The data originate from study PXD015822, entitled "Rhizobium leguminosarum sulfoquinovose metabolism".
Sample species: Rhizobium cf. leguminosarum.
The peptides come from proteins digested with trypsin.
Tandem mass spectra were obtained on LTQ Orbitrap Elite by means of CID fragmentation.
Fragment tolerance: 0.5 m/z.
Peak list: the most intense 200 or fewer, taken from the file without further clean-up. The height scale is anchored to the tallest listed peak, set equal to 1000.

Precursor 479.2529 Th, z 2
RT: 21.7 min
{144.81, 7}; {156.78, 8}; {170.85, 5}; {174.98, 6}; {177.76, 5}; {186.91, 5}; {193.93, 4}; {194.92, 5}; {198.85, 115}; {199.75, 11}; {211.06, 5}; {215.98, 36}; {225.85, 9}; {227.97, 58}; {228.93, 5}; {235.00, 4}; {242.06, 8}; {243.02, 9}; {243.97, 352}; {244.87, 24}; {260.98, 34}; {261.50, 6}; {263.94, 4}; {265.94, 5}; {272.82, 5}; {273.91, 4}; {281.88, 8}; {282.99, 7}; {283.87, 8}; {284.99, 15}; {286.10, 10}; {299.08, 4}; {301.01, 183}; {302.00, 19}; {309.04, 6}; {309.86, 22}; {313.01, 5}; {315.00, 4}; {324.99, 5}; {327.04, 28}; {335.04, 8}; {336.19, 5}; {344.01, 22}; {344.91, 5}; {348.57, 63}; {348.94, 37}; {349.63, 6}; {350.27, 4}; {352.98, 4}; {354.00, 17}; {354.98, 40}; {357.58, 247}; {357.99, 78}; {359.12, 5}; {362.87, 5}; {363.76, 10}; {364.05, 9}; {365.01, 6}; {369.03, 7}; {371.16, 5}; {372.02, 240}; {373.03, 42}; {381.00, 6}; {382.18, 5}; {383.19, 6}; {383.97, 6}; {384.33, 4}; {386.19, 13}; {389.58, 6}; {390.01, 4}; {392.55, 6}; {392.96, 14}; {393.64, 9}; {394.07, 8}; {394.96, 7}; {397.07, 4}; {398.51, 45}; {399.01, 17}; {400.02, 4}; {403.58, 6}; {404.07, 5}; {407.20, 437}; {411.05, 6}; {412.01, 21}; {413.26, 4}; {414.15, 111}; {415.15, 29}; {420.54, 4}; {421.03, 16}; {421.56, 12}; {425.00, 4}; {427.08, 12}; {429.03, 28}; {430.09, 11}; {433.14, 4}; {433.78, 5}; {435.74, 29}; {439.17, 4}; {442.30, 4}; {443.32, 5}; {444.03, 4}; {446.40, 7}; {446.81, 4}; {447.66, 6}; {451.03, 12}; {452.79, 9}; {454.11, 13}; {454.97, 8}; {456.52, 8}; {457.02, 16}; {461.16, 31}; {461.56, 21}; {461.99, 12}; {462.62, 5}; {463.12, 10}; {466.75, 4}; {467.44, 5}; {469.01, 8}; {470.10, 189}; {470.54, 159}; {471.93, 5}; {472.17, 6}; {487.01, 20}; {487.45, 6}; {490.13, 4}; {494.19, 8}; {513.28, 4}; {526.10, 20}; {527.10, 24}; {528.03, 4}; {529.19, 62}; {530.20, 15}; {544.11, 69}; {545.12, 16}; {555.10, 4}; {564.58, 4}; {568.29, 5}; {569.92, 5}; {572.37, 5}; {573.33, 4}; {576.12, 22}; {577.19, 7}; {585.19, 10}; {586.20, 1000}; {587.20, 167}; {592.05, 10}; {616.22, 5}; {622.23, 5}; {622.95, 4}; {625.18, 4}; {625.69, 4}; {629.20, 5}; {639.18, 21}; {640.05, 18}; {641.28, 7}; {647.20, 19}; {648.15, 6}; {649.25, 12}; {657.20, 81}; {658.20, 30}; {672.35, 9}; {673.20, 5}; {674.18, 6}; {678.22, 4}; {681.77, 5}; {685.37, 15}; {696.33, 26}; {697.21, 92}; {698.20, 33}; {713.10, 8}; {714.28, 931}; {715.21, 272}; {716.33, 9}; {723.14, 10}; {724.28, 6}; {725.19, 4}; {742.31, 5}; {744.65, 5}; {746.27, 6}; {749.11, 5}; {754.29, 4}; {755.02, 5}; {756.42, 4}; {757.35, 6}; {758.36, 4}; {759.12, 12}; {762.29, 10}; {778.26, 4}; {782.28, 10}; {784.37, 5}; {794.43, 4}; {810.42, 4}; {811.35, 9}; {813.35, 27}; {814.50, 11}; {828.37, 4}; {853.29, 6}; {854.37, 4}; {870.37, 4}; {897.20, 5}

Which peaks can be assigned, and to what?
y6 = 586.20 | y7 = 714.28 | y8^2+ = 407.20 | b3 or y2 = 243.97 | y7 isotope = 715.21 | y7^2+ = 357.58 | b4 = 372.02 | parent-H2O^2+ = 470.10 | y3 = 301.01 | y6 isotope = 587.20 | y4 = 414.15 | b8-NH3 or y7-NH3 = 697.21 | b7 = 657.20 | b6 = 544.11 | y5 = 529.19 | b4 isotope = 373.03 | b4-NH3 = 354.98 | a3 = 215.98 | b7 isotope = 658.20 | y4 isotope = 415.15 | y9^2+ = 435.74 | b5 = 429.03 | y8 = 813.35 | b6-NH3 = 527.10 | a4 = 344.01 | b5-NH3 = 412.01 | b7-H2O = 639.18 | b6 isotope = 545.12 | y5 isotope = 530.20 | y8 isotope = 814.50 | b6-NH3 isotope = 528.03

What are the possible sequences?
1. SGVQGDIGPK, 99%

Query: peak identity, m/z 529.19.
The signal at m/z 529.19 is annotated y5: the last 5 residues (DIGPK), charge 1+.

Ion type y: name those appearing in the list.
y3, y4, y5, y6, y7, y8 and y9.